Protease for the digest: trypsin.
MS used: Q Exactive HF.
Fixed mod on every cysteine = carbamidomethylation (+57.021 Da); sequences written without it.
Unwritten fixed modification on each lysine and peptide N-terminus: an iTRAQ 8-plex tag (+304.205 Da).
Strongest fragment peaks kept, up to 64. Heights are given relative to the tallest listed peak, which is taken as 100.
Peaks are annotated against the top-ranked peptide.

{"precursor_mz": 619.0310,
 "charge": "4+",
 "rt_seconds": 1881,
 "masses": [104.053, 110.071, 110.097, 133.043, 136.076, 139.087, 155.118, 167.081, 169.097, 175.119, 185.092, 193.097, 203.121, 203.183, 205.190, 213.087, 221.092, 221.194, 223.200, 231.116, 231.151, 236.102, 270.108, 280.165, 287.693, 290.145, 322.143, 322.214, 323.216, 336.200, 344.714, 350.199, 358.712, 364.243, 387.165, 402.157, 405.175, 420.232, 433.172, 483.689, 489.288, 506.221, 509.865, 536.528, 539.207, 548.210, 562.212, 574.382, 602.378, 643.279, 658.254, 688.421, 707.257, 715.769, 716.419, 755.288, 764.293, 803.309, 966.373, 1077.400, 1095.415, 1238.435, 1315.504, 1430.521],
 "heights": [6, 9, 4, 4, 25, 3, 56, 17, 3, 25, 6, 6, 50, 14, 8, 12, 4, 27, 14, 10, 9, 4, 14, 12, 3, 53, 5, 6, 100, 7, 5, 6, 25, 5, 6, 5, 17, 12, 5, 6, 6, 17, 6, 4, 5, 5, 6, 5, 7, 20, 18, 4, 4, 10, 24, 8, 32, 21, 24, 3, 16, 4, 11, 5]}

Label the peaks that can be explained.
175.12 = y1; 290.15 = y2; 405.18 = y3; 506.22 = y4; 643.28 = y5; 322.14 = y5^2+; 803.31 = y6; 402.16 = y6^2+; 966.37 = y7; 483.69 = y7^2+; 1095.42 = y8; 548.21 = y8^2+; 1315.50 = y10; 658.25 = y10^2+; 1430.52 = y11; 715.77 = y11^2+; 764.29 = y12^2+; 509.87 = y12^3+; 387.17 = y3-18; 1077.40 = y8-18; 539.21 = y8-18^2+; 707.26 = y11-17^2+; 755.29 = y12-18^2+; 167.08 = int. PS-18; 185.09 = int. PS; 193.10 = int. GY-28; 213.09 = int. PD; 221.09 = int. GY; 270.11 = int. PDG; 433.17 = int. PDGY; 562.21 = int. PDGYE; 104.05 = M immonium; 110.07 = H immonium; 133.04 = C(cam) immonium; 136.08 = Y immonium

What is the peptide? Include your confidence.
VMPSINPDGYEYCHTDDR
Confidence in the match: 0.99

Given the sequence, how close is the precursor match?
Referenced to the computed m/z of 619.0321, the error is -1.8 ppm.

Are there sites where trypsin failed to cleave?
Missed cleavages: none.